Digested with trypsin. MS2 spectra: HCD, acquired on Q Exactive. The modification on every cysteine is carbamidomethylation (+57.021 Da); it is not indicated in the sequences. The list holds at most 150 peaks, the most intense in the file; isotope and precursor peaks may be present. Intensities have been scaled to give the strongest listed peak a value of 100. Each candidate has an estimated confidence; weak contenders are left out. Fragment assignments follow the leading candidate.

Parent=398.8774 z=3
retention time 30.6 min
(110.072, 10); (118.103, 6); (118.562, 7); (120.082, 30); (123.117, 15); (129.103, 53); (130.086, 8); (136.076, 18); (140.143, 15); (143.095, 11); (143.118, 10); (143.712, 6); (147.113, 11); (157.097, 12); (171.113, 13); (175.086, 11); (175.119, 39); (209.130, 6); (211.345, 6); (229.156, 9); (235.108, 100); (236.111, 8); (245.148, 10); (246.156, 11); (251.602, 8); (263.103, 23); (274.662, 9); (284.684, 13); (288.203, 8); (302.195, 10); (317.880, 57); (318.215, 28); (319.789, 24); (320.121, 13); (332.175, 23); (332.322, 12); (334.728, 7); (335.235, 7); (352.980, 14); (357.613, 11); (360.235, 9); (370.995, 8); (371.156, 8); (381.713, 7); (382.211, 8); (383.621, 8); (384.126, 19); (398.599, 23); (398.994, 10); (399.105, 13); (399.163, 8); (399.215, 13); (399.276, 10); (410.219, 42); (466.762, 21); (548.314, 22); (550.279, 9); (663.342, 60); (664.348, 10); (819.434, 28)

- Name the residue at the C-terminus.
  R = arginine.

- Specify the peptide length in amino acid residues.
  Peptide length = 11 residues.

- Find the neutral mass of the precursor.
  M = (m/z − 1.00728) × 3 = 1193.610 Da.

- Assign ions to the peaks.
  y1 +R = 175.12; y3 +GK = 360.24; y5 +ST = 548.31; y5^2 = 274.66; y6 +D = 663.34; y6^2 = 332.18; y7^2 +V = 381.71; y8 +G = 819.43; y8^2 = 410.22; y9^2 +I = 466.76; b2 +DF = 263.10; a2 = 235.11; int(GV-CO) = 129.10; int(IG-CO) = 143.12; int(GV) = 157.10; int(IG) = 171.11; imm(F) = 120.08; a2 13C = 236.11; y6 13C = 664.35

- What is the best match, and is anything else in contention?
  DFIGVDSTGKR (confidence 99%)

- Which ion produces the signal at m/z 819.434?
  Identity of m/z 819.434: y8 - the last 8 residues (GVDSTGKR), charge 1+.

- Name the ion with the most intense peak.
  m/z 235.108 is due to a2, that is, the first 2 residues (DF), charge 1+, minus CO.